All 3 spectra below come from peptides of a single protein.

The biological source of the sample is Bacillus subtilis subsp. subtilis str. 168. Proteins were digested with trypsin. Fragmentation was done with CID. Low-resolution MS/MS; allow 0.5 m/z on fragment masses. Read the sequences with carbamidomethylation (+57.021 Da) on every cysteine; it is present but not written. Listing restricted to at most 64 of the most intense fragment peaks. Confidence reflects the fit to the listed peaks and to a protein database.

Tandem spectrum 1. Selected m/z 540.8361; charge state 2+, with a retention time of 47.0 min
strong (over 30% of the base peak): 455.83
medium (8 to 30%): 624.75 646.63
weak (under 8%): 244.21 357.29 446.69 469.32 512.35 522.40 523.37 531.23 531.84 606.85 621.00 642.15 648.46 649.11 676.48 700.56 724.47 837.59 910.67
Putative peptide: GIPLETLIPK (confident)
What each peak is:
244.21  y2
357.29  y3
910.67  y8
455.83  y8++
724.47  b7
837.59  b8

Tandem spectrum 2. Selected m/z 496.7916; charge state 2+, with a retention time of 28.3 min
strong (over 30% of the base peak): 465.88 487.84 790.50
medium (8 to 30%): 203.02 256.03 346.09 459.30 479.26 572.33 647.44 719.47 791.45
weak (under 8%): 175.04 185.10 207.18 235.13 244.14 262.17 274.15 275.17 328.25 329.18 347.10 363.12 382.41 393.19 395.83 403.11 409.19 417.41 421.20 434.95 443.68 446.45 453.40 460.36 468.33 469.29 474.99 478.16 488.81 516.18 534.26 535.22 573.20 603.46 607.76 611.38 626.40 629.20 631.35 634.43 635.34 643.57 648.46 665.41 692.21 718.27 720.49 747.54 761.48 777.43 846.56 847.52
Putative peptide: TTAFLIAQK (confident)
What each peak is:
346.09  y3
459.30  y4
572.33  y5
719.47  y6
790.50  y7
395.83  y7++
203.02  b2
274.15  b3
421.20  b4
534.26  b5
647.44  b6
718.27  b7
846.56  b8
185.10  b2-H2O
256.03  b3-H2O
403.11  b4-H2O
516.18  b5-H2O
175.04  a2
393.19  a4
487.84  precursor-H2O++
460.36  y4 iso1
535.22  b5 iso1
573.20  y5 iso1
648.46  b6 iso1
720.49  y6 iso1
791.45  y7 iso1
847.52  b8 iso1

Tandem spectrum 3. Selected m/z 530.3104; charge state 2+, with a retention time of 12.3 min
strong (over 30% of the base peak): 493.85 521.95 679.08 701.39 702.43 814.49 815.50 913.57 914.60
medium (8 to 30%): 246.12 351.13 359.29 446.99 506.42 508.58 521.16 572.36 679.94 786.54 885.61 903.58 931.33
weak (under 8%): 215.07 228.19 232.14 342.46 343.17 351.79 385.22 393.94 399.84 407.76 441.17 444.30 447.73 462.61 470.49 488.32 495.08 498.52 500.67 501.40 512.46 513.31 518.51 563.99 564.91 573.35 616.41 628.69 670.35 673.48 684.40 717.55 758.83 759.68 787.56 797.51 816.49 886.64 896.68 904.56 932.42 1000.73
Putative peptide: RSVTQEIVK (confident)
What each peak is:
246.12  y2
359.29  y3
488.32  y4
616.41  y5
717.55  y6
903.58  y8
343.17  b3
444.30  b4
572.36  b5
701.39  b6
814.49  b7
913.57  b8
228.19  y2-H2O
684.40  b6-NH3
797.51  b7-NH3
786.54  a7
885.61  y8-H2O or a8
521.16  precursor-H2O++
573.35  b5 iso1
702.43  b6 iso1
815.50  b7 iso1
904.56  y8 iso1
914.60  b8 iso1

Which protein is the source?
Malate dehydrogenase (mdh, P49814).

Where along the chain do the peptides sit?
TTAFLIAQK (19-27), RSVTQEIVK (105-113), GIPLETLIPK (195-204).

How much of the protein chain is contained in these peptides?
28 of 312 residues, which is 9%.